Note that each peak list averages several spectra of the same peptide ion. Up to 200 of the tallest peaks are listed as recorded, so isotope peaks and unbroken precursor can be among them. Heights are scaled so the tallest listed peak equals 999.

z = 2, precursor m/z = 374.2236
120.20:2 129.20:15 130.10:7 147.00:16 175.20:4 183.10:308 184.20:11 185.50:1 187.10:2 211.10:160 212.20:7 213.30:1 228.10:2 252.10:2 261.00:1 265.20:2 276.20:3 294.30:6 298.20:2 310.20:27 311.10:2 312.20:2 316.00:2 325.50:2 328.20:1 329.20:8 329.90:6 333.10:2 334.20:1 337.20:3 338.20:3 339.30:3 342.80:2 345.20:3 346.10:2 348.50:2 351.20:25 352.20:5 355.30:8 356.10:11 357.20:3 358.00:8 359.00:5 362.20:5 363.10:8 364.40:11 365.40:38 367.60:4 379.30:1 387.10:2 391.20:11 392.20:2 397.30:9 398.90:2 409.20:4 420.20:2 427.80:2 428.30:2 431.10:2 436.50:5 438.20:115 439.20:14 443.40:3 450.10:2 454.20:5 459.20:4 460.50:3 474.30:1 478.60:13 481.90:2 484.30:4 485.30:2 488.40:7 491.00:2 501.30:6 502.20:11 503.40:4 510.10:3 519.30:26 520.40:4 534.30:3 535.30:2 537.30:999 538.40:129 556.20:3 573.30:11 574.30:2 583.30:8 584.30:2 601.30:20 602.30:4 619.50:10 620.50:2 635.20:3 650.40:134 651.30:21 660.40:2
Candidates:
#1 PIVSGFK - 95%
#2 PIVFSGK - 5%
Elemental formula: C36H58N8O9
Monoisotopic mass: 746.4327 Da
Bonds covered: 5 of 6
Taxon: Schizosaccharomyces pombe
Peak identities for the first candidate: 183.10 -> a2 | 211.10 -> b2 | 310.20 -> b3 | 351.20 -> y3 | 352.20 -> y3 13C | 365.40 -> p-H2O 2+ | 438.20 -> y4 | 439.20 -> y4 13C | 519.30 -> y5-H2O | 520.40 -> y5-H2O 13C | 537.30 -> y5 | 538.40 -> y5 13C | 601.30 -> b6 | 602.30 -> b6 13C | 650.40 -> y6 | 651.30 -> y6 13C

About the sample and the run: Source organism: Schizosaccharomyces pombe. Tandem mass spectra were obtained by CID. Expect fragment mass errors of up to 0.5 m/z.